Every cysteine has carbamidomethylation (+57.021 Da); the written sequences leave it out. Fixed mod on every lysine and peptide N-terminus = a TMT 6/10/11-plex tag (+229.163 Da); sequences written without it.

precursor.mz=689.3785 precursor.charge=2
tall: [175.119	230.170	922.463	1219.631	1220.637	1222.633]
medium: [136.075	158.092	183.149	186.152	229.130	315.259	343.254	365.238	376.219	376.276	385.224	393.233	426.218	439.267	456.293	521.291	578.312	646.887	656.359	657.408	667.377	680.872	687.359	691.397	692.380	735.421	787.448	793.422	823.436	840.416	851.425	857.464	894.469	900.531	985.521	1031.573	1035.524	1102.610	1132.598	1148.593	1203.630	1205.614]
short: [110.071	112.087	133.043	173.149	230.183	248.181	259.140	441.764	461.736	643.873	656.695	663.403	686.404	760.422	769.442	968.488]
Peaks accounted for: 175.12 (y1+ +R), 456.29 (y4+ +PIA), 687.36 (y6+ +CA), 857.46 (y8+ +GI), 985.52 (y9+ +Q), 393.23 (b1+ +Y), 521.29 (b2+ +Q), 578.31 (b3+ +G), 691.40 (b4+ +I), 851.43 (b5+ +C), 922.46 (b6+ +A), 1132.60 (b8+ +PI), 1203.63 (b9+ +A), 158.09 (y1-NH3+), 229.13 (y2-NH3+), 439.27 (y4-NH3+), 968.49 (y9-NH3+), 365.24 (a1+), 663.40 (a4+), 823.44 (a5+), 894.47 (a6+), 112.09 (imm(R-NH3)), 133.04 (imm(C(cam))), 136.08 (imm(Y)), 230.17 (whole tag)
Putative peptide: YQGICAPIAR
Conf.: 99%
Could also be: none in contention
Elemental formula: C58[13C]4H101N16[15N]O16S
Calculated mass: 1376.7437 Da
Precursor mass error: -0.9 ppm
Explained intensity: 43%
Bond coverage: 8 of 9
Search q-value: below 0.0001
Protein: Angiotensin-converting enzyme (ACE, A0ABI7Z7Y4)
Location: 509-518
Protein's organism: Felis catus
Order not fixed by the main ion series: P7-I8

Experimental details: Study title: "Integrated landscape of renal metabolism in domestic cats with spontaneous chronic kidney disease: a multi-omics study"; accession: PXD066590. organism=Felis catus. Sample details: material: kidney cortex. Proteolysis: trypsin. What were the spectra measured on? Orbitrap Fusion Lumos.